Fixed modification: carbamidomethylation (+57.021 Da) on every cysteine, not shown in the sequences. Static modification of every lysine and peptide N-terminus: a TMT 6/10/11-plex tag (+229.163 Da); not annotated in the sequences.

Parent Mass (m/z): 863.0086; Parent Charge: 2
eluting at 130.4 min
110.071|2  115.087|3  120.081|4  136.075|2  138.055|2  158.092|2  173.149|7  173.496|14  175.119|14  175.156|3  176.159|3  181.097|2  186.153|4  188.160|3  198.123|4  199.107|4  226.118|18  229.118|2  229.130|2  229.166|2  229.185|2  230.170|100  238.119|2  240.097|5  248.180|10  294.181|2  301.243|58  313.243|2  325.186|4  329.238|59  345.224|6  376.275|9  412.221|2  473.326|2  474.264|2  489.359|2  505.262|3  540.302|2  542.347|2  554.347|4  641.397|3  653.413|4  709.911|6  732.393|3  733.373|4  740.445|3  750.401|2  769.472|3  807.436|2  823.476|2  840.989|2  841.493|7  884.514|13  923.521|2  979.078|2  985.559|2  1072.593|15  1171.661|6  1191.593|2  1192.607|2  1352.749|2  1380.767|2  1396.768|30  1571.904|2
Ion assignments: 158.092 = y1-NH3; 175.119 = y1; 181.097 = internal TP-H2O; 198.123 = internal PQ-CO; 199.107 = internal TP; 226.118 = internal PQ; 229.118 = internal VE; 229.130 = y2-NH3; 230.170 = whole tag; 301.243 = a1; 325.186 = internal PQV; 329.238 = b1; 345.224 = y3; 474.264 = y4; 540.302 = internal PTLVE; 554.347 = b3; 653.413 = b4; 740.445 = b5; 823.476 = b6-H2O; 841.493 = b6; 884.514 = y8; 985.559 = y9; 1072.593 = y10; 1171.661 = y11; 1396.768 = y13
Call: VPQVSTPTLVEVAR, 99%
Molecular formula: C74[13C]4H134N19[15N]O23
Calculated mass: 1724.0035 Da
Precursor mass error: -0.5 ppm
Bonds covered: 8 of 13
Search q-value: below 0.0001
Neutral mass: 1724.003 Da
Order taken from the database: P2-Q3, P7-V10, V12-A13

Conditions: The sample was prepared from Sus scrofa domesticus. The sample: strain: Large White; material: myocardial tissue. The proteins underwent trypsin digestion. Note that the data were acquired on Orbitrap Fusion with HCD fragmentation.